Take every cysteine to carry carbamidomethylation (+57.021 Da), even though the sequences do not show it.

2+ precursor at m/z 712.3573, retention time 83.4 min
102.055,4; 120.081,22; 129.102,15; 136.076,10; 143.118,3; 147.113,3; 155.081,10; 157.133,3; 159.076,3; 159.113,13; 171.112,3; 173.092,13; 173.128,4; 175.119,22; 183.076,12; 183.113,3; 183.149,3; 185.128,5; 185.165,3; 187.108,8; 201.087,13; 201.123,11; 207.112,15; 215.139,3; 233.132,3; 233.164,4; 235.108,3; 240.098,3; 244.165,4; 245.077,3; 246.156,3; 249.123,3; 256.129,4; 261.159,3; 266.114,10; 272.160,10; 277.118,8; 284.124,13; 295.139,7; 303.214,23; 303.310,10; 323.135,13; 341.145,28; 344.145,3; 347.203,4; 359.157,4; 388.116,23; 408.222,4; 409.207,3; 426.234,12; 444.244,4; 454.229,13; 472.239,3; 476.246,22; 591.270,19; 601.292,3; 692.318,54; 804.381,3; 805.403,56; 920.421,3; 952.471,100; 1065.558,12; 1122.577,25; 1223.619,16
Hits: {"EATGLFLTDETAR": "50%", "EATGIFLTDETAR": "50%"}
Leucine and isoleucine cannot be told apart here.
Precursor neutral mass: 1422.700 Da
Peak labels, assuming the first: y1 at 175.12, y2 at 246.16, y3 at 347.20, y4 at 476.25, y5 at 591.27, y6 at 692.32, y7 at 805.40, y8 at 952.47, y9 at 1065.56, y10 at 1122.58, y11 at 1223.62, b2 at 201.09, b4 at 359.16, b5 at 472.24, b2-H2O at 183.08, b3-H2O at 284.12, b4-H2O at 341.15, b5-H2O at 454.23, b6-H2O at 601.29, a1 at 102.06, a2 at 173.09, a5 at 444.24, int(GL-CO) at 143.12, int(TG) at 159.08, int(GL) at 171.11, int(LT) at 215.14, int(LF-CO) at 233.16, int(DE) at 245.08, int(LF) at 261.16, int(TGL) at 272.16, F immonium at 120.08

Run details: The proteins underwent trypsin digestion. The experiment used Q Exactive HF as its mass spectrometer.